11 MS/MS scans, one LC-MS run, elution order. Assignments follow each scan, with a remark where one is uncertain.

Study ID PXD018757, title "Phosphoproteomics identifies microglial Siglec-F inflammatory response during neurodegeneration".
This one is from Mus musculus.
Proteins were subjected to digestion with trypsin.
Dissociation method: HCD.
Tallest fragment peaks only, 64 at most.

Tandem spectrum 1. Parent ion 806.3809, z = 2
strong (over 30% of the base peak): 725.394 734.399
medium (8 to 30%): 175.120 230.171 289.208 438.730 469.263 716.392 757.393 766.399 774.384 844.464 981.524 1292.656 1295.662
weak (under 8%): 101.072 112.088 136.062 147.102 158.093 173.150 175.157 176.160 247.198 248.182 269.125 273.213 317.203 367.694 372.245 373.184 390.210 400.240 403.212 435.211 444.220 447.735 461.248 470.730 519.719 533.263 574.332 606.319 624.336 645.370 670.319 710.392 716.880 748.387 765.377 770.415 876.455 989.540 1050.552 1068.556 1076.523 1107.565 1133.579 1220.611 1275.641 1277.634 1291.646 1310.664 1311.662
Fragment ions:
m/z 175.120: y1
m/z 390.210: y3
m/z 461.248: y4
m/z 574.332: y5
m/z 645.370: y6
m/z 844.464: y8
m/z 981.524: y9
m/z 317.203: b1
m/z 519.719: b7++
m/z 158.093: y1-NH3
m/z 373.184: y3-NH3
m/z 444.220: y4-NH3
m/z 1050.552: y10-H3PO4
m/z 400.240: b2-CH4SO
m/z 533.263: b3-H3PO4
m/z 670.319: b4-H3PO4
m/z 435.211: b6-H3PO4++
m/z 470.730: b7-H3PO4++
m/z 289.208: a1
m/z 757.393: precursor-H3PO4++
m/z 774.384: precursor-CH4SO++
m/z 101.072: imm Q
m/z 112.088: imm R-NH3
m/z 230.171: whole tag
Plausible peptides:
1. [+229.1629]-SM[+15.9949]S[+79.9663]HQAAIASQR (65%)
2. [+229.1629]-S[+79.9663]M[+15.9949]SHQAAIASQR (35%)
Positional isomers that this scan does not fully resolve.

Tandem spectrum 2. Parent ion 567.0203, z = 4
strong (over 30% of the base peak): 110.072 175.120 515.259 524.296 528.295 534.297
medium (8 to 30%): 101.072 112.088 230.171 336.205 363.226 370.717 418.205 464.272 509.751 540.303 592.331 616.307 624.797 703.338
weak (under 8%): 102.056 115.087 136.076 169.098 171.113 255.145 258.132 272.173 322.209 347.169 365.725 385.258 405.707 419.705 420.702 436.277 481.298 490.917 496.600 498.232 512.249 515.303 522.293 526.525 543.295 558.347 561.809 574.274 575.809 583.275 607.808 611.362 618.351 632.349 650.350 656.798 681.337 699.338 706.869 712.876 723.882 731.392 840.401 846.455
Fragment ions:
m/z 175.120: y1
m/z 347.169: y3
m/z 418.205: y4
m/z 515.259: y5
m/z 258.132: y5++
m/z 616.307: y6
m/z 703.338: y7
m/z 840.401: y8
m/z 420.702: y8++
m/z 515.303: b3
m/z 336.205: b4++
m/z 419.705: b5++
m/z 583.275: b8++
m/z 656.798: b9++
m/z 498.232: y5-NH3
m/z 370.717: b5-H3PO4++
m/z 509.751: b7-H2O++
m/z 574.274: b8-H2O++
m/z 607.808: b9-H3PO4++
m/z 169.098: internal PA
m/z 102.056: imm E
m/z 110.072: imm H
m/z 112.088: imm R-NH3
m/z 230.171: whole tag
Plausible peptides:
1. [+229.1629]-VADRS[+79.9663]PTEM[+15.9949]LHSTPAGDR (98%)

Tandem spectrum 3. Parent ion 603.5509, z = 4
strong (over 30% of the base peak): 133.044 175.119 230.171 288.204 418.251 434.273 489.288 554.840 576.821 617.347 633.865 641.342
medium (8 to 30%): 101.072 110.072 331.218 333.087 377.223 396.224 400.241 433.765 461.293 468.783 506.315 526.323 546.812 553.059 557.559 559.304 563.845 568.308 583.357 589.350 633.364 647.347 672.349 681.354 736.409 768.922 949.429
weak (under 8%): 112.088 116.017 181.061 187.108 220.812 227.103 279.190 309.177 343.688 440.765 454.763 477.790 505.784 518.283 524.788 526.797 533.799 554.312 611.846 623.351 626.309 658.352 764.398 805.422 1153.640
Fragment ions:
m/z 175.119: y1
m/z 434.273: y5++
m/z 331.218: b1
m/z 418.251: b2
m/z 489.288: b3
m/z 617.347: b4
m/z 949.429: b7
m/z 468.783: y6-H3PO4++
m/z 576.821: y8-H3PO4++
m/z 633.364: y9-H3PO4++
m/z 768.922: y12-H3PO4++
m/z 400.241: b2-H2O
m/z 461.293: a3
m/z 589.350: a4
m/z 333.087: internal C[+57.0215]GD
m/z 101.072: imm Q
m/z 110.072: imm H
m/z 112.088: imm R-NH3
m/z 133.044: imm C(cam)
m/z 230.171: whole tag
m/z 633.865: y9-H3PO4++ iso1
Plausible peptides:
1. [+229.1629]-TSAQC[+57.0215]GDVITDS[+79.9663]PTHK[+229.1629]R (80%)
2. [+229.1629]-TSAQC[+57.0215]GDVIT[+79.9663]DSPTHK[+229.1629]R (15%)
Positional isomers that this scan does not fully resolve.

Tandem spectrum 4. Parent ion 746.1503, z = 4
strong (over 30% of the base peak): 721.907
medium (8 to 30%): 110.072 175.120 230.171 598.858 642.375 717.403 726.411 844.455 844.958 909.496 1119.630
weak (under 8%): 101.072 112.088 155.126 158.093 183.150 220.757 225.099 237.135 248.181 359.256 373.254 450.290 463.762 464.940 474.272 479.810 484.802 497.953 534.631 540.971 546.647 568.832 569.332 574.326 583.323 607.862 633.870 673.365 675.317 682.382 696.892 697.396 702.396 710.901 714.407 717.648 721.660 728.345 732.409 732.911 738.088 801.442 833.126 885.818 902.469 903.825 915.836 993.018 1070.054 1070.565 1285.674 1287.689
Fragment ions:
m/z 175.120: y1
m/z 673.365: y6
m/z 463.762: y8++
m/z 568.832: y10++
m/z 696.892: y13++
m/z 732.409: y14++
m/z 844.455: y16++
m/z 373.254: b3++
m/z 450.290: b5++
m/z 158.093: y1-NH3
m/z 909.496: y8-NH3
m/z 1119.630: y10-NH3
m/z 993.018: y19-H3PO4++
m/z 1070.054: y21-H3PO4++
m/z 484.802: b6-H3PO4++
m/z 598.858: b8-H3PO4++
m/z 642.375: b9-H3PO4++
m/z 710.901: b10-H3PO4++
m/z 1287.689: b21-H2O++
m/z 721.660: precursor-H3PO4++++
m/z 101.072: imm Q
m/z 110.072: imm H
m/z 112.088: imm R-NH3
m/z 230.171: whole tag
m/z 569.332: y10++ iso1
m/z 697.396: y13++ iso1
m/z 732.911: y14++ iso1
m/z 844.958: y16++ iso1
m/z 1070.565: y21-H3PO4++ iso1
Plausible peptides:
1. [+229.1629]-GTK[+229.1629]PGS[+79.9663]LDSHAAGQPLPRPSVSQR (90%)

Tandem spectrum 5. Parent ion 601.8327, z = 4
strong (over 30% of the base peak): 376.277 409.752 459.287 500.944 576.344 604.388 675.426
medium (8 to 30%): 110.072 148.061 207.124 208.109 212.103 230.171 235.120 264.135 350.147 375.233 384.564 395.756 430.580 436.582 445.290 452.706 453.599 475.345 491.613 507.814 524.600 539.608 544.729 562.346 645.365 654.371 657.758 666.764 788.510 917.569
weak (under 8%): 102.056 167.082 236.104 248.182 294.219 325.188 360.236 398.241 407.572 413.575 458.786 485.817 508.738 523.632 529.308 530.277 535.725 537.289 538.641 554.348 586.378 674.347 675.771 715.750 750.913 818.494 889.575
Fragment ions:
m/z 376.277: y1
m/z 475.345: y2
m/z 604.388: y3
m/z 675.426: y4
m/z 788.510: y5
m/z 294.219: b1++
m/z 818.494: b3
m/z 409.752: b3++
m/z 917.569: b4
m/z 459.287: b4++
m/z 507.814: b5++
m/z 576.344: b6++
m/z 384.564: b6+++
m/z 413.575: b7+++
m/z 539.608: b10+++
m/z 586.378: y3-H2O
m/z 654.371: b8-H3PO4++
m/z 889.575: a4
m/z 207.124: internal PH-CO
m/z 212.103: internal PN
m/z 235.120: internal PH
m/z 325.188: internal PNL
m/z 102.056: imm E
m/z 110.072: imm H
m/z 230.171: whole tag
Plausible peptides:
1. [+229.1629]-K[+229.1629]C[+57.0215]AVPHSS[+79.9663]PNLAEVK[+229.1629] (80%)
2. [+229.1629]-K[+229.1629]C[+57.0215]AVPHS[+79.9663]SPNLAEVK[+229.1629] (15%)
Positional isomers that this scan does not fully resolve.

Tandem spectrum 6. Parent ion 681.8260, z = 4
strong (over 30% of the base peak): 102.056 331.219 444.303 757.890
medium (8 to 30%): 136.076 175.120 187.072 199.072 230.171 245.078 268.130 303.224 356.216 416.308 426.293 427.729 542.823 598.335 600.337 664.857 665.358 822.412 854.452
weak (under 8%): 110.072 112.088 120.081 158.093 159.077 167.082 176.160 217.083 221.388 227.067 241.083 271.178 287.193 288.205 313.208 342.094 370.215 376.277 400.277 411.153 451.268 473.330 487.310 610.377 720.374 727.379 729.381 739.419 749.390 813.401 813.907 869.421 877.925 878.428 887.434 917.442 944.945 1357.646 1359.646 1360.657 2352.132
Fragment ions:
m/z 175.120: y1
m/z 288.205: y2
m/z 451.268: y3
m/z 598.335: y4
m/z 727.379: y5
m/z 542.823: y6++
m/z 600.337: y7++
m/z 664.857: y8++
m/z 729.381: y9++
m/z 757.890: y10++
m/z 822.412: y11++
m/z 331.219: b1
m/z 444.303: b2
m/z 158.093: y1-NH3
m/z 271.178: y2-NH3
m/z 720.374: y9-H2O++
m/z 813.401: y11-H2O++
m/z 877.925: y12-H2O++
m/z 878.428: y12-NH3++
m/z 426.293: b2-H2O
m/z 610.377: b4-H3PO4
m/z 739.419: b5-H3PO4
m/z 854.452: b6-H3PO4
m/z 303.224: a1
m/z 416.308: a2
m/z 159.077: internal EG-CO
m/z 187.072: internal EG
m/z 217.083: internal ED-CO
m/z 227.067: internal ED-H2O
m/z 245.078: internal ED
m/z 487.310: internal K[+229.1629]E
m/z 102.056: imm E
m/z 112.088: imm R-NH3
m/z 120.081: imm F
m/z 136.076: imm Y
m/z 230.171: whole tag
m/z 665.358: y8++ iso1
Plausible peptides:
1. [+229.1629]-TLPS[+79.9663]EDEEGEEDK[+229.1629]EFYLR (99%)

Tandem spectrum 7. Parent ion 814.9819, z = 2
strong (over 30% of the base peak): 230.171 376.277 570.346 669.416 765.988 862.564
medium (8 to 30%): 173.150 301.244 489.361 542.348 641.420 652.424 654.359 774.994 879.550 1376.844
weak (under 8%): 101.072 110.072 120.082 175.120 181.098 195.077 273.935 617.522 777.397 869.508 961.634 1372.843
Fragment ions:
m/z 376.277: y1
m/z 489.361: y2
m/z 652.424: y3
m/z 862.564: y5
m/z 961.634: y6
m/z 570.346: b3-H3PO4
m/z 669.416: b4-H3PO4
m/z 879.550: b6-H3PO4
m/z 765.988: precursor-H3PO4++
m/z 230.171: whole tag
Plausible peptides:
1. [+42.0106]-S[+79.9663]TK[+229.1629]VPIYLK[+229.1629] (60%)
2. [+42.0106]-ST[+79.9663]K[+229.1629]VPIYLK[+229.1629] (35%)
Positional isomers that this scan does not fully resolve.

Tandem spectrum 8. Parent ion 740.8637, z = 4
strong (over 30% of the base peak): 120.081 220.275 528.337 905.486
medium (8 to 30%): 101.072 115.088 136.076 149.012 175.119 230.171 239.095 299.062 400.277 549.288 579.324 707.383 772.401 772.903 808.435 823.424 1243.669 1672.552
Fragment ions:
m/z 175.119: y1
m/z 579.324: y5
m/z 707.383: y6
m/z 808.435: y7
m/z 905.486: y8
m/z 400.277: b2
m/z 528.337: b3
m/z 772.401: b12-H3PO4++
m/z 101.072: imm Q
m/z 120.081: imm F
m/z 136.076: imm Y
m/z 230.171: whole tag
m/z 772.903: b12-H3PO4++ iso1
Plausible peptides:
1. [+229.1629]-GLQFGS[+79.9663]SFQRHSEPSTPTQYGALR (30%)
2. [+229.1629]-GLQFGSS[+79.9663]FQRHSEPSTPTQYGALR (20%)
3. [+229.1629]-GLQFGSSFQRHS[+79.9663]EPSTPTQYGALR (20%)
4. [+229.1629]-GLQFGSSFQRHSEPST[+79.9663]PTQYGALR (15%)
Positional isomers that this scan does not fully resolve.

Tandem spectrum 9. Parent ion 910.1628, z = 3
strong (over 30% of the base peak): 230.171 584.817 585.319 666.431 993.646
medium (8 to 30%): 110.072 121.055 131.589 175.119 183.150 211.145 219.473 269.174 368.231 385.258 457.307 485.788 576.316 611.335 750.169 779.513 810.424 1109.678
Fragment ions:
m/z 175.119: y1
m/z 385.258: y3
m/z 666.431: y6
m/z 779.513: y7
m/z 993.646: y9
m/z 457.307: b2
m/z 368.231: y3-NH3
m/z 269.174: b3-NH3++
m/z 584.817: b10-H3PO4++
m/z 183.150: internal LP-CO
m/z 211.145: internal LP
m/z 230.171: whole tag
m/z 585.319: b10-H3PO4++ iso1
Plausible peptides:
1. [+229.1629]-ARPAAQSSTS[+79.9663]PASVDTLLPALPLR (70%)
2. [+229.1629]-ARPAAQSS[+79.9663]TSPASVDTLLPALPLR (5%)
3. [+229.1629]-ARPAAQS[+79.9663]STSPASVDTLLPALPLR (5%)
4. [+229.1629]-ARPAAQSST[+79.9663]SPASVDTLLPALPLR (5%)
Positional isomers that this scan does not fully resolve.

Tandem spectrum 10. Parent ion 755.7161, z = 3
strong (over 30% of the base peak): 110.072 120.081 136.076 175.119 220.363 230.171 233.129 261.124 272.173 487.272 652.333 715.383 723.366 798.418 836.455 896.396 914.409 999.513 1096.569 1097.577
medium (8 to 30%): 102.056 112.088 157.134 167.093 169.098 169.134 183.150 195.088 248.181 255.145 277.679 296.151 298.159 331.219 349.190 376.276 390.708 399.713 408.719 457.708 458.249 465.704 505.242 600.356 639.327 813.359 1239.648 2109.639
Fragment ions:
m/z 175.119: y1
m/z 272.173: y2
m/z 458.249: y3
m/z 298.159: y4++
m/z 652.333: y5
m/z 723.366: y6
m/z 836.455: y7
m/z 999.513: y8
m/z 1096.569: y9
m/z 331.219: b1
m/z 813.359: b5
m/z 914.409: b6
m/z 255.145: y2-NH3
m/z 487.272: b3-H3PO4
m/z 600.356: b4-H3PO4
m/z 715.383: b5-H3PO4
m/z 896.396: b6-H2O
m/z 167.093: internal GH-CO
m/z 169.098: internal AP
m/z 195.088: internal GH
m/z 233.129: internal PY-CO
m/z 261.124: internal PY
m/z 639.327: internal PYLAGH
m/z 110.072: imm H
m/z 112.088: imm R-NH3
m/z 136.076: imm Y
m/z 230.171: whole tag
m/z 1097.577: y9 iso1
Plausible peptides:
1. [+229.1629]-TS[+79.9663]SLDTLAAPYLAGHWPR (50%)
2. [+229.1629]-TSS[+79.9663]LDTLAAPYLAGHWPR (50%)
Positional isomers that this scan does not fully resolve.

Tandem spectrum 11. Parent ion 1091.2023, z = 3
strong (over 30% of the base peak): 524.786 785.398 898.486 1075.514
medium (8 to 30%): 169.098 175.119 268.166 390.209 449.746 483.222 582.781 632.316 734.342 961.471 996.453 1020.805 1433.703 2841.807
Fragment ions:
m/z 175.119: y1
m/z 390.209: y4
m/z 734.342: y8
m/z 961.471: y11
m/z 1075.514: y12
m/z 1433.703: y16
m/z 996.453: b7
m/z 785.398: b6-H3PO4
m/z 898.486: b7-H3PO4
m/z 169.098: internal PA
m/z 268.166: internal PAV
Plausible peptides:
1. [+229.1629]-S[+79.9663]PSQSSLPAVVVETFSATVNGAVEGSAGTGR (50%)
2. [+229.1629]-SPSQS[+79.9663]SLPAVVVETFSATVNGAVEGSAGTGR (15%)
3. [+229.1629]-SPSQSS[+79.9663]LPAVVVETFSATVNGAVEGSAGTGR (10%)
4. [+229.1629]-SPS[+79.9663]QSSLPAVVVETFSATVNGAVEGSAGTGR (10%)
Positional isomers that this scan does not fully resolve.